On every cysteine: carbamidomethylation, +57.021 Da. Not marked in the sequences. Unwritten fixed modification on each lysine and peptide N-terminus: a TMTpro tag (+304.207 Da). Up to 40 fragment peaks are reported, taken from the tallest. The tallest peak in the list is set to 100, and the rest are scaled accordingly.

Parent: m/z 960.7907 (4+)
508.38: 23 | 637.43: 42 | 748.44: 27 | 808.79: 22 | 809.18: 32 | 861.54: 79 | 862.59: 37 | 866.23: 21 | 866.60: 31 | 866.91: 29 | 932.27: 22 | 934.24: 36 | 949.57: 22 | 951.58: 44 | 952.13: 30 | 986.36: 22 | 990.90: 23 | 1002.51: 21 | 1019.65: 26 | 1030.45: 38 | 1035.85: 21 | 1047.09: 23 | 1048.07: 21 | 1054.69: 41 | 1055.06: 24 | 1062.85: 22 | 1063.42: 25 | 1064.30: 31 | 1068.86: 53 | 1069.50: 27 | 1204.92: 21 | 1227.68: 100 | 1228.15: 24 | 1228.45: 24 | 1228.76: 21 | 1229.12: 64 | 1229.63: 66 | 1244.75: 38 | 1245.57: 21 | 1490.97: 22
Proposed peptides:
1. IACVLPVLMDGIQSHPQKPFYTVGEK (90%)
Modified residues: only the fixed ones
Calculated mass: 3839.1299 Da
Mass error: +1.0 ppm
Cleavages seen: 7 of 25
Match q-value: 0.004
Stretches of unproven order: I1-V4, P6-D10, G11-H15, P16-K18, P19-T22, G24-K26
Peak annotations:
508.38: 23 "?" | 637.43: 42 "y3" | 748.44: 27 "b4" | 808.79: 22 "?" | 809.18: 32 "y16^3" | 861.54: 79 "b5" | 862.59: 37 "b5+i" | 866.23: 21 "?" | 866.60: 31 "b18^3" | 866.91: 29 "?" | 932.27: 22 "?" | 934.24: 36 "?" | 949.57: 22 "?" | 951.58: 44 "y11^2" | 952.13: 30 "?" | 986.36: 22 "?" | 990.90: 23 "?" | 1002.51: 21 "?" | 1019.65: 26 "?" | 1030.45: 38 "?" | 1035.85: 21 "b22^3" | 1047.09: 23 "?" | 1048.07: 21 "?" | 1054.69: 41 "?" | 1055.06: 24 "?" | 1062.85: 22 "?" | 1063.42: 25 "?" | 1064.30: 31 "?" | 1068.86: 53 "b23^3" | 1069.50: 27 "?" | 1204.92: 21 "?" | 1227.68: 100 "?" | 1228.15: 24 "?" | 1228.45: 24 "?" | 1228.76: 21 "?" | 1229.12: 64 "?" | 1229.63: 66 "?" | 1244.75: 38 "y8" | 1245.57: 21 "y8+i" | 1490.97: 22 "?"

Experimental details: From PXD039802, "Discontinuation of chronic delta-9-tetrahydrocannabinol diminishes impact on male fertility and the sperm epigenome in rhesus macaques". The biological source of the sample is Macaca mulatta. Sample conditions: run type: fraction series; material: seminal fluid; mixed conditions: pre-THC, moderate THC, heavy THC and post-discontinuation samples plus pooled reference. Digestion of the proteins employed trypsin. The peptides were measured on Orbitrap Fusion. Expect fragment mass errors of up to 0.5 m/z.